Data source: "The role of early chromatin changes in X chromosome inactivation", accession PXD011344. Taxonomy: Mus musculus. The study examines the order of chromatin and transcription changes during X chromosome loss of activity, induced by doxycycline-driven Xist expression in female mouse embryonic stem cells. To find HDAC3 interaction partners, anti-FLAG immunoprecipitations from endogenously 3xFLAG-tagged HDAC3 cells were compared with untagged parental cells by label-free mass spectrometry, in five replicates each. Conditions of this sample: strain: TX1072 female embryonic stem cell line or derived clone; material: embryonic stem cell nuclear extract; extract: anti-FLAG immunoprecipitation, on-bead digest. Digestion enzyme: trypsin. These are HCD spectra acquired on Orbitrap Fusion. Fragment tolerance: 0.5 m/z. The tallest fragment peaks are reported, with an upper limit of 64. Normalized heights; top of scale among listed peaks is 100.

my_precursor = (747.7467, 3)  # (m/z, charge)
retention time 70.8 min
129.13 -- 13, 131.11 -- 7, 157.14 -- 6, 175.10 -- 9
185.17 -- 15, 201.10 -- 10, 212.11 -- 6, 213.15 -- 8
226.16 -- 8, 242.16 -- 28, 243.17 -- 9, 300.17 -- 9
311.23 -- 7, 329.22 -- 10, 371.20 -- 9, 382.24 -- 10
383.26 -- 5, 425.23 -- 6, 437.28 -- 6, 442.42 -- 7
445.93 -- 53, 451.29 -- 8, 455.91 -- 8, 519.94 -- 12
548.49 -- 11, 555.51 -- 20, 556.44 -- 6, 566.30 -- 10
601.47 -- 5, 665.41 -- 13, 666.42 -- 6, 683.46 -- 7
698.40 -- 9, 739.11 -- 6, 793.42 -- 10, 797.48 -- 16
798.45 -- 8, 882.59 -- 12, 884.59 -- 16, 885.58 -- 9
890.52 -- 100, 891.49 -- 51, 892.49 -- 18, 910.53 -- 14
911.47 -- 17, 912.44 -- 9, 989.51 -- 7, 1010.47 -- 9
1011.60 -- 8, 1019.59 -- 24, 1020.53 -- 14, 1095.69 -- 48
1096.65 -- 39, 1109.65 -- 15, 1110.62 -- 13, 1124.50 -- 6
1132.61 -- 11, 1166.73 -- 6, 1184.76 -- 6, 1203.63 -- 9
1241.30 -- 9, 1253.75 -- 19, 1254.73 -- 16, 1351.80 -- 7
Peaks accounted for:
- y1 +R, 175.10
- y3 +YL, 451.29
- y3^2+, 226.16
- y4 +D, 566.30
- y5 +V, 665.41
- y6 +Q, 793.42
- y7 +P, 890.52
- y7^2+, 445.93
- y8 +E, 1019.59
- y9 +L, 1132.61
- y10 +A, 1203.63
- b2 +LK, 242.16
- b6, 698.40
- b7 +V, 797.48
- b8 +L, 910.53
- b8^2+, 455.91
- b9^2+ +Q, 519.94
- b10 +A, 1109.65
- b10^2+, 555.51
- b12 +LE, 1351.80
- a8, 882.59
- b7 iso1, 798.45
- y7 iso1, 891.49
- y8 iso1, 1020.53
- b10 iso1, 1110.62
Sequences that fit:
1) LKAQQEVLQALEPQVDYLR [99%]
Precursor error: +0.8 ppm; Matched intensity: 53%; Backbone bonds with an ion: 13 of 18; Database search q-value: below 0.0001; Protein's organism: Mus musculus; Order not fixed by the main ion series: L1-K2, A3-E6, Y17-L18